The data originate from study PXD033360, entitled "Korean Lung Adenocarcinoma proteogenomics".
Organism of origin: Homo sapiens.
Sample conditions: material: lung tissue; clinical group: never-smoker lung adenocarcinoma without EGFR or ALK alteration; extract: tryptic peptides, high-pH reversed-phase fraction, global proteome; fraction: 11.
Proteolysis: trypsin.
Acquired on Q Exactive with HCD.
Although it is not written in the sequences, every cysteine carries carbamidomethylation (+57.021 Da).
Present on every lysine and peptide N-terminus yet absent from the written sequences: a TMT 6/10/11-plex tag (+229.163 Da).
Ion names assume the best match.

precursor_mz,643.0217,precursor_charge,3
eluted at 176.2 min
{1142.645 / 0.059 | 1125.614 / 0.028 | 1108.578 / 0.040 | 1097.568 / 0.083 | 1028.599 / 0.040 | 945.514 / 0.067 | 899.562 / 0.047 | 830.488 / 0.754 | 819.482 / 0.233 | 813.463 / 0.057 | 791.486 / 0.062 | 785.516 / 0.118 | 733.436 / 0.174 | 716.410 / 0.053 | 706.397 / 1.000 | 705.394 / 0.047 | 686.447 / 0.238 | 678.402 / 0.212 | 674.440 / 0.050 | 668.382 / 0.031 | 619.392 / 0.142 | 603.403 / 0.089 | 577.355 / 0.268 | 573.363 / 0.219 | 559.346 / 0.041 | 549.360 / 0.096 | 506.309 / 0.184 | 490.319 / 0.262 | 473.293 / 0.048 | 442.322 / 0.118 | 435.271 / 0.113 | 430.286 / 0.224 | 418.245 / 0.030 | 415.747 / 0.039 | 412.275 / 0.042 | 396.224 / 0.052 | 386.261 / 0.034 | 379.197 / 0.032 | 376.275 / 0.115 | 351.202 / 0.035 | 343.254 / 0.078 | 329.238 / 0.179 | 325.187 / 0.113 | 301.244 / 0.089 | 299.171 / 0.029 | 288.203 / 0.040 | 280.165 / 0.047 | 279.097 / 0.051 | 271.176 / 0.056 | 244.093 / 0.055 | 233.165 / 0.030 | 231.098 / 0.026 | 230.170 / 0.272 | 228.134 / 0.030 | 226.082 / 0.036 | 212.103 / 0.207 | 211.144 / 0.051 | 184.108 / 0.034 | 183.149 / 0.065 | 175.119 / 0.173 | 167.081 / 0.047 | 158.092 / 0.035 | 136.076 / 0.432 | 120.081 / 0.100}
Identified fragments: y1 +R 175.119; y2 +L 288.203; y3 +F 435.271; y4 +A 506.309; y5 +L 619.392; y6 +N 733.436; y7 +P 830.488; y7(2+) 415.747; y8 +D 945.514; y9 +Y 1108.578; b1 +V 329.238; b2 +T 430.286; b3 +F 577.355; b4 +E 706.397; b5 +I 819.482; b7 +YD 1097.568; y1-NH3 158.092; y2-NH3 271.176; y3-NH3 418.245; y6-NH3 716.410; y7-NH3 813.463; b2-H2O 412.275; b3-H2O 559.346; a1 301.244; a3 549.360; a4 678.402; a5 791.486; int PN-CO 184.108; int PN 212.103; int NL 228.134; int YD 279.097; int NLA 299.171; int PNL 325.187; int PNLA 396.224; Imm-F 120.081; Imm-Y 136.076; tag ion 230.170
Putative peptide: VTFEIYDPNLAFLR (confidence 99%)
PTMs: only the fixed ones
Chemical formula: C89[13C]4H140N19[15N]O24
Calculated monoisotopic mass: 1926.0454 Da
Precursor error: -1.1 ppm
Bonds covered: 13 of 13
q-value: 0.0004
Protein: 1-phosphatidylinositol 4,5-bisphosphate phosphodiesterase gamma-2 (PLCG2, P16885)
Residues: 1120-1133
Species: Homo sapiens